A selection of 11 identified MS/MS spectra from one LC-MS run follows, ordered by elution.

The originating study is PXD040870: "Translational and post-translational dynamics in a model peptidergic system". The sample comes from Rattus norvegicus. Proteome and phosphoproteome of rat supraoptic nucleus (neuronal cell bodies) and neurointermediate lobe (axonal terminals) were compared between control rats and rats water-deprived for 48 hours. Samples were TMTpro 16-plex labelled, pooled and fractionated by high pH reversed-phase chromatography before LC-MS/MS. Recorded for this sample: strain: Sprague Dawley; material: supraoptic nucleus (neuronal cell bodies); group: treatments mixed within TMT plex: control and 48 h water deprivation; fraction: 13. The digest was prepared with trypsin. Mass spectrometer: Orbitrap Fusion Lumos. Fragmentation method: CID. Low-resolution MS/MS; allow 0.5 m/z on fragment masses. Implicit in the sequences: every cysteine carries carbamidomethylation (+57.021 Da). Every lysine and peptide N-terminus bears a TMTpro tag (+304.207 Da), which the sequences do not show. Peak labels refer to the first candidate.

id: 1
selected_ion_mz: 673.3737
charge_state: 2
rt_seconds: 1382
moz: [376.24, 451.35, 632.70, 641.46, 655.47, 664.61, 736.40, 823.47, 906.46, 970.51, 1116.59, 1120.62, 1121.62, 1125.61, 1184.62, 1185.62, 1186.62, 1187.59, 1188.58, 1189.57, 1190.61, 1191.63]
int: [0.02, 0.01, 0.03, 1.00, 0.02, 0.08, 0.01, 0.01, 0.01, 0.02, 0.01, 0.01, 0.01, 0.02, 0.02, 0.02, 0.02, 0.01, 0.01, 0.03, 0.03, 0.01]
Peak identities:
mz,ion
451.35,y_1
376.24,b_1
664.61,p-H2O 2+
Putative peptide: AM[+15.9949]SGNNK [90%]
PTMs: oxidation on M2
Mass error: +0.9 ppm
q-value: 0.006
Protein's organism: Rattus norvegicus
Neutral mass: 1344.733 Da

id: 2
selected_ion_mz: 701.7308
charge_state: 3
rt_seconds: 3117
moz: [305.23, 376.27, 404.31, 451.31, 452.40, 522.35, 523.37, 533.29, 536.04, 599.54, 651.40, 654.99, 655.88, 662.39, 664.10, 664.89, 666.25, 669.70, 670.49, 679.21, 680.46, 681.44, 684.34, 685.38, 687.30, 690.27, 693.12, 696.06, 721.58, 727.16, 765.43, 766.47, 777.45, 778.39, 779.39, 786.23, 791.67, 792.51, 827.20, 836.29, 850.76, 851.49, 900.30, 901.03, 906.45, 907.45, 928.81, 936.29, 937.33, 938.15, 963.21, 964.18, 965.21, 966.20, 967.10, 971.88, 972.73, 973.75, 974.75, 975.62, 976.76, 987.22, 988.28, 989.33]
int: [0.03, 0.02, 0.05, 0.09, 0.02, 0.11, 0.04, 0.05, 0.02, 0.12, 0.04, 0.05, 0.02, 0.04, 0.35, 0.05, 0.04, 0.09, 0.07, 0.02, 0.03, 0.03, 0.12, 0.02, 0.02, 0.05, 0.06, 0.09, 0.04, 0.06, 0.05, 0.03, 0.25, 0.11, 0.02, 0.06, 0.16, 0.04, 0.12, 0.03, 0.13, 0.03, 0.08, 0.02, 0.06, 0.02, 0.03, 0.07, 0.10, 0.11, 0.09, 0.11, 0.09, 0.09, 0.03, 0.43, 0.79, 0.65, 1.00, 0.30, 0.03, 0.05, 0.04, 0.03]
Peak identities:
mz,ion
451.31,y_1
522.35,y_2
651.40,y_3
765.43,y_4
599.54,y_5 2+
664.10,y_6 2+
721.58,y_7 2+
850.76,y_9 2+
404.31,b_1
533.29,b_2
662.39,b_3
777.45,b_4
906.45,b_5
669.70,b_6 2+
791.67,b_8 2+
827.20,b_9 2+
376.27,a_1
696.06,p-H2O 3+
452.40,y_1 isotope
523.37,y_2 isotope
766.47,y_4 isotope
778.39,b_4 isotope
907.45,b_5 isotope
Putative peptide: VEEDEKNEAK [99%]
PTMs: only the fixed ones
Mass error: +1.4 ppm
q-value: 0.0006
Protein's organism: Rattus norvegicus
Neutral mass: 2102.171 Da

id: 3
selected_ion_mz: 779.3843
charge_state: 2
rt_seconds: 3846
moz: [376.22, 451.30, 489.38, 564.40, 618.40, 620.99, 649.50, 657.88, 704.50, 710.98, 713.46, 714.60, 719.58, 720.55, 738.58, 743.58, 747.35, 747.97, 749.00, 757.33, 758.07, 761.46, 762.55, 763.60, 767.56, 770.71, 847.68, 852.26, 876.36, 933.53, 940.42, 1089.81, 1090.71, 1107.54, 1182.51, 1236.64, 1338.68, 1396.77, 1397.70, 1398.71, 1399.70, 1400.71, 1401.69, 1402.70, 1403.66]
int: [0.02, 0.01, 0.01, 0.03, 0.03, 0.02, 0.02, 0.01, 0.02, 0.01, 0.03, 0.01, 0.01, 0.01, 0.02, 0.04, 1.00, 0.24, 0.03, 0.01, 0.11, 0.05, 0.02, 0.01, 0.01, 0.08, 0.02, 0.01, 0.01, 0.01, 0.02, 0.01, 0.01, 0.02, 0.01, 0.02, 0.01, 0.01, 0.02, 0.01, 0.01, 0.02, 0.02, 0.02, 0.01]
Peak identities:
mz,ion
940.42,y_7
618.40,b_3
1236.64,b_8
Putative peptide: ALETQMEEM[+15.9949]R [90%]
PTMs: oxidation on M9
Mass error: +2.6 ppm
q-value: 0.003
Protein's organism: Rattus norvegicus
Neutral mass: 1556.754 Da

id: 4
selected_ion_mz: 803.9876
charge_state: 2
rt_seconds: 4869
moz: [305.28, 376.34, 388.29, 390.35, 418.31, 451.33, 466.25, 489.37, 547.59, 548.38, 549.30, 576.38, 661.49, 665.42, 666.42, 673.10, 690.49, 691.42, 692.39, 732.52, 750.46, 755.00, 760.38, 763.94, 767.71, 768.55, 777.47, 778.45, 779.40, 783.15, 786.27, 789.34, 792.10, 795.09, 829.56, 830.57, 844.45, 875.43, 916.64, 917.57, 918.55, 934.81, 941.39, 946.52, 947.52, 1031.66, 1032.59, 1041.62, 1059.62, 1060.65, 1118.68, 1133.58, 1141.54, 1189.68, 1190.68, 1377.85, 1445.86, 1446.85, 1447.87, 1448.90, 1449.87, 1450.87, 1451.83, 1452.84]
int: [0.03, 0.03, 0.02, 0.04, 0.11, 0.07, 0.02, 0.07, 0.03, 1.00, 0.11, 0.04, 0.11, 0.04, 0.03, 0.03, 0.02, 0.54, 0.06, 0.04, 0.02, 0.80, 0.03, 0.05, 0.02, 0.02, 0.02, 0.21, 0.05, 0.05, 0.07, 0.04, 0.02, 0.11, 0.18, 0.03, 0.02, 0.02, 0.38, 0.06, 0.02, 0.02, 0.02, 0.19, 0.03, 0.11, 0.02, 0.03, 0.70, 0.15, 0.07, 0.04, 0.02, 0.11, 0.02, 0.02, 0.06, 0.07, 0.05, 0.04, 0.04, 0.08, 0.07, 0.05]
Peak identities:
mz,ion
451.33,y_1
661.49,y_3
732.52,y_4
829.56,y_5
916.64,y_6
1031.66,y_7
1118.68,y_8
1189.68,y_9
418.31,b_1
489.37,b_2
576.38,b_3
691.42,b_4
778.45,b_5
875.43,b_6
946.52,b_7
1059.62,b_8
760.38,b_5-H2O
1041.62,b_8-H2O
390.35,a_1
548.38,y_2 or a_3
795.09,p-H2O 2+
692.39,b_4 isotope
779.40,b_5 isotope
830.57,y_5 isotope
917.57,y_6 isotope
947.52,b_7 isotope
1032.59,y_7 isotope
1060.65,b_8 isotope
1190.68,y_9 isotope
Putative peptide: LASDSPALPK [99%]
PTMs: only the fixed ones
Mass error: +1.2 ppm
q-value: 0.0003
Protein's organism: Rattus norvegicus
Neutral mass: 1605.961 Da

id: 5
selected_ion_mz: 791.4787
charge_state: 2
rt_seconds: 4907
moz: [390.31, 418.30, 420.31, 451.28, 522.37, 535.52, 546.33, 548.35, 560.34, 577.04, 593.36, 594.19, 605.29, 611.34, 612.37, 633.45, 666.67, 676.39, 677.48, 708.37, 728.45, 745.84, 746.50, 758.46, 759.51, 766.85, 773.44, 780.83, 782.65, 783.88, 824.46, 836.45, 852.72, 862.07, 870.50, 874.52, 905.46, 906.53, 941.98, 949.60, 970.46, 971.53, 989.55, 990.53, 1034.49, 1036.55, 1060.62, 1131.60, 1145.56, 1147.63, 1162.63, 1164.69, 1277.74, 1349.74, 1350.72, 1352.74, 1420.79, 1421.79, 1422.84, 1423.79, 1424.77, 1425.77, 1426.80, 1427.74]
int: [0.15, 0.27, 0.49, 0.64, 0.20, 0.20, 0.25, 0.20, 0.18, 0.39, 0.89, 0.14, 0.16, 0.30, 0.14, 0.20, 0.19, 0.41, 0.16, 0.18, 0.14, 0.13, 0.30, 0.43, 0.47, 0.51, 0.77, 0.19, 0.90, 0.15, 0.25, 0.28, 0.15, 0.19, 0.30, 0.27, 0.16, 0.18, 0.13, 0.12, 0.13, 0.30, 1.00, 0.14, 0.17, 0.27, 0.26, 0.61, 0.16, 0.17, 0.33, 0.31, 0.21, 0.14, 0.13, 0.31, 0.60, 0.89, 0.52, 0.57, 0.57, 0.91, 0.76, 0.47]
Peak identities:
mz,ion
451.28,y_1
522.37,y_2
593.36,y_3
708.37,y_4
836.45,y_5
949.60,y_6
1036.55,y_7
1164.69,y_8
418.30,b_1
546.33,b_2
633.45,b_3
746.50,b_4
874.52,b_5
989.55,b_6
1060.62,b_7
1131.60,b_8
1147.63,y_8-NH3
728.45,b_4-H2O
971.53,b_6-H2O
390.31,a_1
605.29,a_3
782.65,p-H2O 2+
594.19,y_3 isotope
990.53,b_6 isotope
Putative peptide: LQSLQDAAK [99%]
PTMs: only the fixed ones
Mass error: +2.9 ppm
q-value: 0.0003
Protein's organism: Rattus norvegicus
Neutral mass: 1580.943 Da

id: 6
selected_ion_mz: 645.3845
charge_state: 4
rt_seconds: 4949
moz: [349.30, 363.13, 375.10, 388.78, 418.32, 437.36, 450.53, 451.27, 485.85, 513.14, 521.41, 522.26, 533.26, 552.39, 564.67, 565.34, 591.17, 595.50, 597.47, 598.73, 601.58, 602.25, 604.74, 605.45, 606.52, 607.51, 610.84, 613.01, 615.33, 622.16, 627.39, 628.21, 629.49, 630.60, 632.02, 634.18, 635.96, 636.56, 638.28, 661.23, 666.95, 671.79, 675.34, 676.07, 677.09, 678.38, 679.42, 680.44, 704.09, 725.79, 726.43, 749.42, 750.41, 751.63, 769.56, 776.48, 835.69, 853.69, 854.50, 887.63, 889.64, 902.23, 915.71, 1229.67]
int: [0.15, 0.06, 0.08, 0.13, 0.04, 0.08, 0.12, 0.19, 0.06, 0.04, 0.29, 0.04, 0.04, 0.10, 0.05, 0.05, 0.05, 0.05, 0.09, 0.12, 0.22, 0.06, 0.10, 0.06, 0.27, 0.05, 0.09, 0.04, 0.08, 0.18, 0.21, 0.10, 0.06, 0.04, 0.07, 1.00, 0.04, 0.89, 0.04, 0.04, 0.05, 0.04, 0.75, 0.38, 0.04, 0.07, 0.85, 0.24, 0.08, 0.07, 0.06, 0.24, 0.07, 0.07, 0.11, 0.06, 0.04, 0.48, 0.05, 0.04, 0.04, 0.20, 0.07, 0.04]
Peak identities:
mz,ion
451.27,y_1
749.42,y_4
375.10,y_4 2+
675.34,y_7 2+
769.56,y_9 2+
853.69,y_11 2+
902.23,y_12 2+
634.18,y_13 3+
418.32,b_1
679.42,b_3
776.48,b_4
388.78,b_4 2+
521.41,b_7 2+
1229.67,b_9
615.33,b_9 2+
915.71,b_12 2+
606.52,b_9-H2O 2+
680.44,b_3 isotope
750.41,y_4 isotope
Putative peptide: LFNPPPASTPAKPSNK [99%]
PTMs: only the fixed ones
Mass error: -0.4 ppm
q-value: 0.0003
Neutral mass: 2577.509 Da

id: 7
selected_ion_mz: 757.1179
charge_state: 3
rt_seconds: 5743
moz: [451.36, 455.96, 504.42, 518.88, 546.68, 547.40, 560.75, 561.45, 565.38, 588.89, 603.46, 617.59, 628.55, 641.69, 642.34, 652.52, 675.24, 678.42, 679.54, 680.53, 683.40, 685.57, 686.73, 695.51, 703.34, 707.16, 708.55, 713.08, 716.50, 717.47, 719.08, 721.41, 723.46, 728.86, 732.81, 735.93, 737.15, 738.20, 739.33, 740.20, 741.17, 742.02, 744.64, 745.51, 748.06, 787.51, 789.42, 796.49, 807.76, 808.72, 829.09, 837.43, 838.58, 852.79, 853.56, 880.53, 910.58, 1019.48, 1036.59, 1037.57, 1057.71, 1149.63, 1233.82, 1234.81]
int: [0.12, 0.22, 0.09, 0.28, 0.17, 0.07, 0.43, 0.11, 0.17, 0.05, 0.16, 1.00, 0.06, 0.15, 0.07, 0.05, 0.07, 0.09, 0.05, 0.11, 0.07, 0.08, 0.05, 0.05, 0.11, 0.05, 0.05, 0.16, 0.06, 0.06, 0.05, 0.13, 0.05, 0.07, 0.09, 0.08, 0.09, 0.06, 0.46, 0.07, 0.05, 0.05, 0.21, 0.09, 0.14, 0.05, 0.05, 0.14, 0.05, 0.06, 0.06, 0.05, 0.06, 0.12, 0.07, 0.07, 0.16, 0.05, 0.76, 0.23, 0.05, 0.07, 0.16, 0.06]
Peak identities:
mz,ion
451.36,y_1
565.38,y_2
678.42,y_3
838.58,y_4
1036.59,y_6
518.88,y_6 2+
1149.63,y_7
680.53,y_9 2+
683.40,b_3
910.58,b_5
455.96,b_5 2+
504.42,b_6 2+
560.75,b_7 2+
1233.82,b_8
617.59,b_8 2+
716.50,b_10 2+
547.40,y_2-H2O
796.49,b_4 or b_11 2+
679.54,y_3 isotope
1037.57,y_6 isotope
1234.81,b_8 isotope
Putative peptide: LQHINPLLPTCLNK [99%]
PTMs: only the fixed ones
Mass error: +2.0 ppm
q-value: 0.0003
Neutral mass: 2268.332 Da

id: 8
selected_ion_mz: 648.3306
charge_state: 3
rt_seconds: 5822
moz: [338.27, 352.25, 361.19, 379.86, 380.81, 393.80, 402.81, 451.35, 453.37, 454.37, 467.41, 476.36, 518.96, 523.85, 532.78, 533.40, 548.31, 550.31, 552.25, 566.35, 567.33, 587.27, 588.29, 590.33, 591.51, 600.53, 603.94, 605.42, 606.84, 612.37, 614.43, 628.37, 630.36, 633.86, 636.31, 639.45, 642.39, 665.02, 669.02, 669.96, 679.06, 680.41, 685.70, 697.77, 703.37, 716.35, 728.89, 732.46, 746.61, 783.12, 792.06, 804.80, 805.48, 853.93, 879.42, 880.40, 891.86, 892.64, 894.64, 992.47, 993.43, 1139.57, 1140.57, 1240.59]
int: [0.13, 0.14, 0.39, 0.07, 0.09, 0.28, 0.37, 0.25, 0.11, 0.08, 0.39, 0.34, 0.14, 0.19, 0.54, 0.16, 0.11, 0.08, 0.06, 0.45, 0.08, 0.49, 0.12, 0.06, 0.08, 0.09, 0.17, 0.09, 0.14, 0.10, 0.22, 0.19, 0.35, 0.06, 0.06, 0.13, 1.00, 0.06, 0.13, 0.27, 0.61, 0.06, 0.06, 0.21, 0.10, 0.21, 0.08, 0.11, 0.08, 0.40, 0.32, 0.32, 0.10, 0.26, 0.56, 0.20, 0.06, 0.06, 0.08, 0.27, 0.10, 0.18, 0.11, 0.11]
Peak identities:
mz,ion
361.19,y_2
587.27,y_4
716.35,y_5
879.42,y_6
992.47,y_7
1139.57,y_8
1240.59,y_9
566.35,b_2
703.37,b_3
352.25,b_3 2+
402.81,b_4 2+
476.36,b_5 2+
532.78,b_6 2+
614.43,b_7 2+
679.06,b_8 2+
792.06,b_10 2+
680.41,y_10-H2O 2+
548.31,b_2-H2O
523.85,b_6-H2O 2+
605.42,b_7-H2O 2+
669.96,b_8-H2O 2+
783.12,b_10-H2O 2+
642.39,p-H2O 3+
567.33,b_2 isotope
588.29,y_4 isotope
880.40,y_6 isotope
993.43,y_7 isotope
1140.57,y_8 isotope
Putative peptide: NFHTFLYEPEWR [99%]
PTMs: only the fixed ones
Mass error: +0.1 ppm
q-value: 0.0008
Protein's organism: Rattus norvegicus
Neutral mass: 1941.970 Da

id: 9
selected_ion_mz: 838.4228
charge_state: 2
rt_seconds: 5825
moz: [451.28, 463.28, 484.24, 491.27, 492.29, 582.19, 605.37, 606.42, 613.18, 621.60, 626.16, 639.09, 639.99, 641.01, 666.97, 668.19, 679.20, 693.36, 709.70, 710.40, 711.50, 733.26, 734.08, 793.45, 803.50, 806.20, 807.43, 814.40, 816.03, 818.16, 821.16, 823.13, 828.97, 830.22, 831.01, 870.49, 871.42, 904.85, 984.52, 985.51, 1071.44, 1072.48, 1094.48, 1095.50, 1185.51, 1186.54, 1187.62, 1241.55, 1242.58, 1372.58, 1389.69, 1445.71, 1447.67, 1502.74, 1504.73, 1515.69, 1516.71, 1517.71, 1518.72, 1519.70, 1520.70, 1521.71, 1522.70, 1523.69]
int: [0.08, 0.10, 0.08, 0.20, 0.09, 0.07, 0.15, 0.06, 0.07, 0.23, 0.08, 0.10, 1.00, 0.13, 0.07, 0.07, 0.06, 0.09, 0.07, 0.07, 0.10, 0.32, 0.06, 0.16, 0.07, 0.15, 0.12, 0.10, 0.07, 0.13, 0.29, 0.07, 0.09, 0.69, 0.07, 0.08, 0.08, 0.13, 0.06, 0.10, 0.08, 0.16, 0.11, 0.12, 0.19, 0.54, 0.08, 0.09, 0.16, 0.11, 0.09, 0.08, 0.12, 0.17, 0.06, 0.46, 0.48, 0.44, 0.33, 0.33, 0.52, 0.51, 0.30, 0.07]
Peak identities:
mz,ion
582.19,y_4
710.40,y_5
870.49,y_6
984.52,y_7
1071.44,y_8
1185.51,y_9
491.27,b_1
605.37,b_2
806.20,b_4
1094.48,b_6
1241.55,b_7
693.36,y_5-NH3
463.28,a_1
830.22,p-NH3 2+
606.42,b_2 isotope
Putative peptide: WNSNCQFFIR [99%]
PTMs: only the fixed ones
Mass error: +2.9 ppm
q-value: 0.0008
Protein's organism: Rattus norvegicus
Neutral mass: 1674.831 Da

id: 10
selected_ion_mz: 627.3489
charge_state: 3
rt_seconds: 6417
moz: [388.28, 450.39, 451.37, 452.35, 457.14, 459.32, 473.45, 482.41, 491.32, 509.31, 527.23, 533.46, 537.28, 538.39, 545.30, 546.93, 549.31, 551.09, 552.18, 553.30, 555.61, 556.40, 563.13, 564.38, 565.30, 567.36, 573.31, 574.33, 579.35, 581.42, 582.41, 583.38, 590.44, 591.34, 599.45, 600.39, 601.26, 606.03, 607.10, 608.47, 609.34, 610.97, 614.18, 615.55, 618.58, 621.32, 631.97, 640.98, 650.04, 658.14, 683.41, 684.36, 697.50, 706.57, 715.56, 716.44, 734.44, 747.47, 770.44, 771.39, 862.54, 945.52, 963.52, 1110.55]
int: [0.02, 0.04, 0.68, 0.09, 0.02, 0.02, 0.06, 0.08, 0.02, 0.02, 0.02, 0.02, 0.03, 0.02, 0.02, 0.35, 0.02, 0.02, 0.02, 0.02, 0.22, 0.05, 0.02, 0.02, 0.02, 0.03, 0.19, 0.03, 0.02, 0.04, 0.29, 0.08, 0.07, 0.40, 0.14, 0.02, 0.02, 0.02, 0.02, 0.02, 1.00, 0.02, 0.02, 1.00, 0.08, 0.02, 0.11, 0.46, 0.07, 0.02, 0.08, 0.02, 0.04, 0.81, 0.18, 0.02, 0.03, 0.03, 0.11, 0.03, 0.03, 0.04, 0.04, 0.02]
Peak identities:
mz,ion
451.37,y_1
582.41,y_2
683.41,y_3
770.44,y_4
459.32,y_5 2+
567.36,y_7 2+
631.97,y_8 2+
618.58,b_3
747.47,b_4
862.54,b_5
963.52,b_6
482.41,b_6 2+
1110.55,b_7
555.61,b_7 2+
599.45,b_8 2+
650.04,b_9 2+
715.56,b_10 2+
564.38,y_2-H2O
945.52,b_6-H2O
546.93,b_7-H2O 2+
640.98,b_9-H2O 2+
706.57,b_10-H2O 2+
452.35,y_1 isotope
583.38,y_2 isotope
684.36,y_3 isotope
771.39,y_4 isotope
Putative peptide: LSLEDTFSTMK [99%]
PTMs: only the fixed ones
Mass error: -0.5 ppm
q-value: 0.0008
Neutral mass: 1879.025 Da

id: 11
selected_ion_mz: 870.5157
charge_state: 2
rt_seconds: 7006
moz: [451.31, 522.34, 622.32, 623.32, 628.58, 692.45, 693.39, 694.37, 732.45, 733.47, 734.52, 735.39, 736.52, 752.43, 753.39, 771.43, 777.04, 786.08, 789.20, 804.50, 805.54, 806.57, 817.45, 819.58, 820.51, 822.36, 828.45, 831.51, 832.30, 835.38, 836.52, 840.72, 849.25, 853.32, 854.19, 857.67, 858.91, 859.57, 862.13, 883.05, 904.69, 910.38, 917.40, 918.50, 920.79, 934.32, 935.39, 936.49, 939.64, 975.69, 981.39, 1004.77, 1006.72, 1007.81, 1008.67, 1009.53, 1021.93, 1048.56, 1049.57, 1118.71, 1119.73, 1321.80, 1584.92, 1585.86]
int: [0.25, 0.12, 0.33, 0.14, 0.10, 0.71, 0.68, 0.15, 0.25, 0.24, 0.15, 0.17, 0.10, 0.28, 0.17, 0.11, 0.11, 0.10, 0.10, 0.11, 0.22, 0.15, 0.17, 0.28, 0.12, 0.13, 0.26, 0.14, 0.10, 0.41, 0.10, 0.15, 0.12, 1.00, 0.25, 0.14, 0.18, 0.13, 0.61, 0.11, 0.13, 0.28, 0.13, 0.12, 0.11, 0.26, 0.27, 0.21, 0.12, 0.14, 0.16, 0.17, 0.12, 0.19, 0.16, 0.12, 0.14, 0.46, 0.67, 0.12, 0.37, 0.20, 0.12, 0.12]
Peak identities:
mz,ion
692.45,y_6
805.54,y_7
1118.71,y_10
622.32,b_3
735.39,b_4
822.36,b_5
935.39,b_6
1048.56,b_7
804.50,b_5-H2O
917.40,b_6-H2O
1321.80,b_10-H2O
623.32,b_3 isotope
736.52,b_4 isotope
806.57,y_7 isotope
936.49,b_6 isotope
Putative peptide: DSDLSLLPPPLLR [90%]
PTMs: only the fixed ones
Mass error: +0.8 ppm
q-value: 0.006
Protein's organism: Rattus norvegicus
Neutral mass: 1739.017 Da